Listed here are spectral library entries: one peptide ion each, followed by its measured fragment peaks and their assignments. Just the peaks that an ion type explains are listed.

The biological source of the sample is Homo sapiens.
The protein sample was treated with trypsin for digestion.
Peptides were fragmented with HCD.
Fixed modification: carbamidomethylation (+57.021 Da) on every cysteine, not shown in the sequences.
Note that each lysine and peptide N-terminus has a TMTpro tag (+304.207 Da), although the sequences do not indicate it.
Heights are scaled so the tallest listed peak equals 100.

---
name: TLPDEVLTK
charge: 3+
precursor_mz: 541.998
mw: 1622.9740
moz: [185.092, 187.144, 213.086, 215.138, 245.076, 276.687, 305.213, 324.118, 324.225, 342.129, 378.266, 406.261, 441.196, 451.318, 491.349, 501.334, 519.344, 534.355, 552.366, 647.439, 665.450, 731.423, 746.508, 764.517, 832.471, 860.465, 931.539, 959.534]
rel_int: [4, 4, 23, 4, 3, 2, 8, 2, 2, 22, 3, 35, 1, 51, 8, 10, 78, 4, 80, 10, 33, 58, 2, 2, 13, 100, 5, 21]
ann: ["int. PD-CO", "int. LT-CO", "int. PD", "int. LT", "int. DE", "y2²⁺", "tag ion", "int. PDE-H2O", "y3-H2O²⁺", "int. PDE", "a1", "b1", "int. PDEV", "y1", "a2", "b2-H2O", "b2", "y2-H2O", "y2", "y3-H2O", "y3", "b4", "y4-H2O", "y4", "a5", "b5", "a6", "b6"]
ID confidence: 99%

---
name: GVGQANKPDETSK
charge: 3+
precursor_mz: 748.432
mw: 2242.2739
moz: [305.213, 362.235, 433.308, 451.319, 461.303, 518.324, 538.350, 618.389, 632.385, 639.397, 646.383, 717.421, 738.424, 742.757, 768.440, 831.462, 883.468, 891.994, 980.519]
rel_int: [58, 26, 12, 41, 23, 15, 29, 24, 63, 18, 30, 21, 26, 25, 37, 31, 10, 11, 100]
ann: ["tag ion", "b1", "a2", "y1", "b2", "b3", "y2", "a4", "b7²⁺", "y3", "b4", "b5", "b9²⁺", "parent-NH3³⁺", "y4", "b6", "y5", "y11²⁺", "y6"]
ID confidence: 99%